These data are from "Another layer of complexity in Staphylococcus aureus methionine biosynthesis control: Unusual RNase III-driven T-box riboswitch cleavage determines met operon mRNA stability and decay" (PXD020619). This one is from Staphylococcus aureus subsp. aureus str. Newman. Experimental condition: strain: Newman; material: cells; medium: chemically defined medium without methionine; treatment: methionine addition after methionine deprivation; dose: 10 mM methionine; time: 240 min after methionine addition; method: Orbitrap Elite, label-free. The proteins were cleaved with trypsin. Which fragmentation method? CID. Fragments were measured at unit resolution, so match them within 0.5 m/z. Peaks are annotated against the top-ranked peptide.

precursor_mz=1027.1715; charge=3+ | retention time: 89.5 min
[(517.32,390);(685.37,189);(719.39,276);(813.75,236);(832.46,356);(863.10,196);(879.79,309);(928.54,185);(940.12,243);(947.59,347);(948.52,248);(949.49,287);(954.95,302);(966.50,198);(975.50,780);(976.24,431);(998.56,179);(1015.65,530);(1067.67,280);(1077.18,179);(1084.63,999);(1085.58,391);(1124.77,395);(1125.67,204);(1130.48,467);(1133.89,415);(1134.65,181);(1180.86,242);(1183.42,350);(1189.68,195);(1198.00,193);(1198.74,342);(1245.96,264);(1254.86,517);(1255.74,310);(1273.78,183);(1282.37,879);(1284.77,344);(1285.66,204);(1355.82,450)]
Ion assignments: 517.32: y4, 719.39: y6 +SD, 832.46: y7 +I, 947.59: y8 +D, 1084.63: y9 +H, 1183.42: y10 +V, 1284.77: y11 +T, 1355.82: y12 +A, 975.50: y18^2+, 1133.89: y21^2+ +NSN(deam), 1198.00: y22^2+ +E, 1254.86: y23^2+ +L, 879.79: y24^3+ +K, 685.37: b6, 928.54: b8 +EN, 1015.65: b9 +S, 1130.48: b10 +N(deam), 863.10: b16^2+, 1124.77: b21^2+, 1282.37: b24^2+ +ISD, 966.50: y18-18^2+, 940.12: b18-18^2+, 813.75: b15^2+ or y15^2+, 948.52: y8 isotope, 1085.58: y9 isotope, 1285.66: y11 isotope
Ranking:
1. SLQDKLENSN(deam)GEHTAVATVHDISDTIQR, 95%
Mods: deamidation on N10; Chemical formula: C127H207N39O50; Error: +2.4 ppm; Bond coverage: 15 of 27; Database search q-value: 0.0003; Observed mass: 3078.493 Da; Order not fixed by the main ion series: S1-D4, G11-V16, S23-D24, T25-R28